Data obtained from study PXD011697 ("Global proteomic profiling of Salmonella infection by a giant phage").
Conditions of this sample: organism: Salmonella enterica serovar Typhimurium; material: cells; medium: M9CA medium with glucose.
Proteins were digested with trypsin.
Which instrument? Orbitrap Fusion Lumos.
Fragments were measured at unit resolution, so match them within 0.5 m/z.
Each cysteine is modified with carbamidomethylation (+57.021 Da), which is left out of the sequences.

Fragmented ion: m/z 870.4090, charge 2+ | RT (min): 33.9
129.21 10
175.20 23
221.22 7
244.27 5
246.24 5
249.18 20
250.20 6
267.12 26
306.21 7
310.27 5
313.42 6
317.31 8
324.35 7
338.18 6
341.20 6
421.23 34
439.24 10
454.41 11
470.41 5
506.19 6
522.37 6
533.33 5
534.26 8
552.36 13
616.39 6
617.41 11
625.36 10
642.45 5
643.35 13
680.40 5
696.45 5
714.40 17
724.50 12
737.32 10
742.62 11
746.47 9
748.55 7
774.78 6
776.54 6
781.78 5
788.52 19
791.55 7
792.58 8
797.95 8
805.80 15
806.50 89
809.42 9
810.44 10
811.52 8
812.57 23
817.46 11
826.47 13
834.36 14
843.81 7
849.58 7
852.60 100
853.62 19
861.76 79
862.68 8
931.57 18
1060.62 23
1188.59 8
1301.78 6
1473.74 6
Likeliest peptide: EHGDLKENAEYHAAR, probability 99%
Theoretical neutral mass: 1738.8023 Da
Intensity explained: 43%
Precursor neutral mass: 1738.803 Da
Fragment ions:
129.21 10 ?
175.20 23 y1
221.22 7 ?
244.27 5 ?
246.24 5 y2
249.18 20 b2-H2O
250.20 6 ?
267.12 26 b2
306.21 7 b3-H2O
310.27 5 ?
313.42 6 ?
317.31 8 y3
324.35 7 b3
338.18 6 ?
341.20 6 ?
421.23 34 b4-H2O
439.24 10 b4
454.41 11 y4
470.41 5 ?
506.19 6 ?
522.37 6 ?
533.33 5 ?
534.26 8 b5-H2O
552.36 13 b5
616.39 6 ?
617.41 11 y5
625.36 10 ?
642.45 5 y11-H2O^2
643.35 13 ?
680.40 5 b6
696.45 5 ?
714.40 17 ?
724.50 12 ?
737.32 10 y13^2
742.62 11 ?
746.47 9 y6
748.55 7 ?
774.78 6 ?
776.54 6 ?
781.78 5 ?
788.52 19 ?
791.55 7 b7-H2O
792.58 8 b7-NH3
797.95 8 ?
805.80 15 ?
806.50 89 ?
809.42 9 b7
810.44 10 ?
811.52 8 ?
812.57 23 ?
817.46 11 y7
826.47 13 ?
834.36 14 ?
843.81 7 ?
849.58 7 ?
852.60 100 ?
853.62 19 ?
861.76 79 p-H2O^2
862.68 8 ?
931.57 18 y8
1060.62 23 y9
1188.59 8 y10
1301.78 6 y11
1473.74 6 y13